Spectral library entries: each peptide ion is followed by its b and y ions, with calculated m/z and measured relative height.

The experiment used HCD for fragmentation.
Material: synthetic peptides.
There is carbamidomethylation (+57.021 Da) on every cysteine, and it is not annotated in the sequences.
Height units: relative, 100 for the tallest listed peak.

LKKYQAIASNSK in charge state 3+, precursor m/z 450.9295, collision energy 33
[147.113, 13%] <y1>
[234.145, 23%] <y2>
[242.186, 4%] <b2>
[310.174, 3%] <y6++>
[348.188, 13%] <y3>
[366.724, 4%] <b6++>
[423.266, 3%] <b7++>
[435.220, 35%] <y4>
[491.254, 5%] <y9++>
[506.257, 100%] <y5>
[555.301, 21%] <y10++>
[619.341, 64%] <y6>
[690.378, 25%] <y7>
[732.440, 21%] <b6>
[818.437, 7%] <y8>
[981.500, 15%] <y9>
[1109.595, 3%] <y10>

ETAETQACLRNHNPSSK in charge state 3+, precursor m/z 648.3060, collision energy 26
[147.113, 7%] <y1>
[231.098, 16%] <b2>
[418.230, 13%] <y4>
[470.241, 7%] <y8++>
[532.273, 4%] <y5>
[606.799, 20%] <y10++>
[706.347, 47%] <y12++>
[756.870, 100%] <y13++>
[821.392, 51%] <y14++>
[856.910, 98%] <y15++>
[898.903, 7%] <b16++>
[907.434, 7%] <y16++>

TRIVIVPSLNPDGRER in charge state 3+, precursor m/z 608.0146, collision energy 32
[175.119, 25%] <y1>
[259.146, 100%] <y4++>
[365.186, 25%] <y6++>
[570.791, 25%] <y10++>
[583.393, 25%] <b5>
[682.461, 50%] <b6>
[824.462, 12%] <b15++>
[1305.753, 12%] <b12>

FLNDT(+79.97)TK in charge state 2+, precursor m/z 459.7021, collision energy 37
[147.113, 41%] <y1>
[248.160, 100%] <y2>
[261.160, 21%] <b2>
[386.168, 4%] <y6++>
[658.244, 45%] <y5>
[771.328, 19%] <y6>

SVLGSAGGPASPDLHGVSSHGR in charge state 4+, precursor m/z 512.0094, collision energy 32
[175.119, 3%] <y1>
[187.108, 58%] <b2>
[232.140, 5%] <y2>
[272.135, 1%] <y5++>
[300.192, 6%] <b3>
[317.170, 2%] <y9+++>
[350.180, 3%] <y7++>
[357.213, 2%] <b4>
[369.199, 5%] <y3>
[387.863, 11%] <y11+++>
[416.874, 3%] <y12+++>
[418.710, 34%] <y8++>
[444.245, 2%] <b5>
[456.231, 6%] <y4>
[472.904, 46%] <y14+++>
[475.252, 33%] <y9++>
[491.911, 5%] <y15+++>
[532.765, 9%] <y10++>
[534.597, 1%] <y17+++>
[543.263, 23%] <y5>
[581.292, 100%] <y11++>
[620.310, 2%] <y20+++>
[624.808, 73%] <y12++>
[629.325, 8%] <b8>
[642.332, 8%] <y6>
[660.326, 36%] <y13++>
[699.353, 51%] <y7>
[708.853, 50%] <y14++>
[737.363, 20%] <y15++>
[765.874, 34%] <y16++>
[801.393, 8%] <y17++>
[836.412, 21%] <y8>
[844.909, 2%] <y18++>
[873.419, 5%] <y19++>
[949.496, 6%] <y9>
[1064.523, 3%] <y10>
[1161.576, 13%] <y11>
[1248.608, 2%] <y12>

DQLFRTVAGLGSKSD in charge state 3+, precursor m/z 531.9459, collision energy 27
[134.045, 5%] <y1>
[221.077, 3%] <y2>
[244.093, 55%] <b2>
[303.658, 9%] <y6++>
[330.677, 2%] <b5++>
[332.169, 2%] <y7++>
[349.172, 6%] <y3>
[357.177, 8%] <b3>
[367.688, 5%] <y8++>
[381.201, 10%] <b6++>
[430.735, 5%] <b7++>
[436.204, 8%] <y4>
[466.253, 6%] <b8++>
[493.225, 65%] <y5>
[494.764, 4%] <b9++>
[545.796, 9%] <y11++>
[606.309, 11%] <y6>
[619.330, 53%] <y12++>
[660.346, 3%] <b5>
[663.331, 36%] <y7>
[675.872, 100%] <y13++>
[734.368, 38%] <y8>
[761.394, 16%] <b6>
[833.436, 1%] <y9>
[860.462, 15%] <b7>
[931.500, 7%] <b8>
[988.521, 20%] <b9>

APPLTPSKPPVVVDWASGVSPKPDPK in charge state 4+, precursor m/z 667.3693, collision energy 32
[147.113, 10%] <y1>
[169.097, 28%] <b2>
[244.166, 100%] <y2>
[266.150, 6%] <b3>
[379.234, 3%] <b4>
[456.245, 5%] <y4>
[480.282, 6%] <b5>
[584.340, 1%] <y5>
[592.856, 2%] <b12++>
[634.835, 2%] <y12++>
[681.393, 8%] <y6>
[692.349, 1%] <y13++>
[699.903, 2%] <b14++>
[729.732, 3%] <y21+++>
[741.883, 1%] <y14++>
[763.414, 2%] <y22+++>
[833.460, 4%] <y24+++>
[867.493, 2%] <y8>
[889.478, 1%] <y17++>
[900.488, 1%] <b18++>
[924.515, 5%] <y9>
[938.004, 7%] <y18++>
[1011.547, 10%] <y10>
[1082.584, 3%] <y11>
[1094.094, 3%] <y21++>
[1144.618, 2%] <y22++>
[1268.663, 1%] <y12>
[1383.690, 2%] <y13>

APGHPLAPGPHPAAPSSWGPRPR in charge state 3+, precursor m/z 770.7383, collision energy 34
[169.097, 5%] <b2>
[175.119, 6%] <y1>
[226.119, 1%] <b3>
[272.172, 5%] <y2>
[363.178, 25%] <b4>
[399.716, 2%] <b9++>
[460.230, 4%] <b5>
[516.772, 2%] <b11++>
[520.275, 4%] <y9++>
[565.299, 3%] <b12++>
[573.314, 5%] <b6>
[582.347, 1%] <y5>
[600.817, 2%] <b13++>
[639.839, 16%] <y12++>
[644.352, 6%] <b7>
[756.895, 4%] <y14++>
[785.405, 4%] <y15++>
[798.426, 5%] <b9>
[833.932, 47%] <y16++>
[855.458, 1%] <y7>
[869.450, 14%] <y17++>
[925.992, 7%] <y18++>
[974.519, 100%] <y19++>
[1032.537, 3%] <b11>
[1039.543, 6%] <y9>
[1043.048, 3%] <y20++>
[1071.559, 7%] <y21++>
[1110.580, 3%] <y10>
[1181.617, 1%] <y11>
[1278.670, 10%] <y12>

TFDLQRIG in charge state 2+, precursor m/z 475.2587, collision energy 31
[249.123, 10%] <b2>
[345.224, 6%] <y3>
[364.150, 9%] <b3>
[473.283, 13%] <y4>
[586.367, 29%] <y5>
[701.394, 100%] <y6>
[761.394, 3%] <b6>
[848.462, 10%] <y7>

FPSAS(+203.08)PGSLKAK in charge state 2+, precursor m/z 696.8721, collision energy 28
[147.113, 8%] <y1>
[218.150, 9%] <y2>
[245.128, 28%] <b2>
[332.160, 9%] <b3>
[403.198, 9%] <b4>
[623.338, 19%] <y11++>
[700.435, 100%] <y7>
[1061.584, 15%] <y9>
[1148.616, 20%] <y10>

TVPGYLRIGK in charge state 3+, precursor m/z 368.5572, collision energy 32
[147.113, 4%] <y1>
[201.123, 18%] <b2>
[204.134, 6%] <y2>
[317.218, 5%] <y3>
[375.237, 5%] <y6++>
[403.748, 14%] <y7++>
[452.274, 32%] <y8++>
[473.319, 10%] <y4>
[586.404, 25%] <y5>
[749.467, 27%] <y6>
[806.488, 100%] <y7>

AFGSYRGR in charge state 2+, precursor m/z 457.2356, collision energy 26
[175.119, 25%] <y1>
[219.113, 75%] <b2>
[232.140, 19%] <y2>
[276.134, 11%] <b3>
[276.156, 8%] <y4++>
[319.672, 11%] <y5++>
[348.183, 47%] <y6++>
[363.166, 3%] <b4>
[421.717, 100%] <y7++>
[551.305, 8%] <y4>
[638.337, 8%] <y5>
[682.331, 14%] <b6>
[695.358, 69%] <y6>
[739.352, 22%] <b7>

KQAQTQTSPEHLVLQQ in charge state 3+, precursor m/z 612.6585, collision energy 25
[147.076, 73%] <y1>
[257.161, 1%] <b2>
[275.135, 12%] <y2>
[279.156, 2%] <b5++>
[343.185, 2%] <b6++>
[388.219, 7%] <y3>
[393.709, 6%] <b7++>
[437.225, 2%] <b8++>
[456.257, 3%] <b4>
[482.267, 2%] <y8++>
[557.304, 2%] <b5>
[576.306, 3%] <y10++>
[618.802, 12%] <b11++>
[675.344, 32%] <b12++>
[685.363, 4%] <b6>
[724.878, 82%] <b13++>
[781.420, 90%] <b14++>
[786.410, 4%] <b7>
[845.450, 100%] <b15++>
[873.442, 4%] <b8>
[963.526, 7%] <y8>
[1050.558, 1%] <y9>